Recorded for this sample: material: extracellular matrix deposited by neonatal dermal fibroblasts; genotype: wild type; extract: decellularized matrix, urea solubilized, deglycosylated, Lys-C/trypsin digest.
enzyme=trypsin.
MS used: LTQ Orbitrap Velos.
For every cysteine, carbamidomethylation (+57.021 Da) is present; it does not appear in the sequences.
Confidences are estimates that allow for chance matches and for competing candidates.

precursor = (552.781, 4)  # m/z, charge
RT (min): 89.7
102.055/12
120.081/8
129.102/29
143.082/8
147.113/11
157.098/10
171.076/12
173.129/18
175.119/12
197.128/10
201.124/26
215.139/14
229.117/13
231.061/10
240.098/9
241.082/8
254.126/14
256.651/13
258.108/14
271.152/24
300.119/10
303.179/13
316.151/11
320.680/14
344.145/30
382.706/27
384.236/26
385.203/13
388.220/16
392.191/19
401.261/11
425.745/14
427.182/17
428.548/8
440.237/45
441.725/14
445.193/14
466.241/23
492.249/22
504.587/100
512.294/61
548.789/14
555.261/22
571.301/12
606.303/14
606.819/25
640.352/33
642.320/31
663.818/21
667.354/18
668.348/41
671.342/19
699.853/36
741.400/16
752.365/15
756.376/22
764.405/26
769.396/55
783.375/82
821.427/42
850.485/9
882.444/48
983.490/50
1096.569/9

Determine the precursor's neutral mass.
Evaluating 4 × (m/z − 1.00728) gives 2207.095 Da.

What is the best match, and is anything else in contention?
NRLQQELDDLTVDLDHQR (prob. 0.99)

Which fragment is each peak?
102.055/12 [imm E]
120.081/8 [none]
129.102/29 [none]
143.082/8 [none]
147.113/11 [none]
157.098/10 [none]
171.076/12 [none]
173.129/18 [internal-TV-CO]
175.119/12 [y1]
197.128/10 [internal-LT-H2O]
201.124/26 [internal-TV]
215.139/14 [internal-LT]
229.117/13 [internal-LD]
231.061/10 [internal-DD]
240.098/9 [internal-QE-H2O]
241.082/8 [none]
254.126/14 [b2-NH3]
256.651/13 [b4 2+]
258.108/14 [internal-QE]
271.152/24 [b2]
300.119/10 [none]
303.179/13 [y2]
316.151/11 [internal-TVD]
320.680/14 [b5 2+]
344.145/30 [internal-LDD]
382.706/27 [none]
384.236/26 [b3]
385.203/13 [b6 2+]
388.220/16 [none]
392.191/19 [y6 2+]
401.261/11 [none]
425.745/14 [none]
427.182/17 [none]
428.548/8 [none]
440.237/45 [y3]
441.725/14 [y7 2+]
445.193/14 [internal-DDLT]
466.241/23 [none]
492.249/22 [y8 2+]
504.587/100 [none]
512.294/61 [b4]
548.789/14 [y9 2+]
555.261/22 [y4]
571.301/12 [none]
606.303/14 [y10 2+]
606.819/25 [none]
640.352/33 [b5]
642.320/31 [none]
663.818/21 [y11 2+]
667.354/18 [none]
668.348/41 [y5]
671.342/19 [none]
699.853/36 [none]
741.400/16 [a6]
752.365/15 [b6-NH3]
756.376/22 [none]
764.405/26 [none]
769.396/55 [b6]
783.375/82 [y6]
821.427/42 [none]
850.485/9 [none]
882.444/48 [y7]
983.490/50 [y8]
1096.569/9 [y9]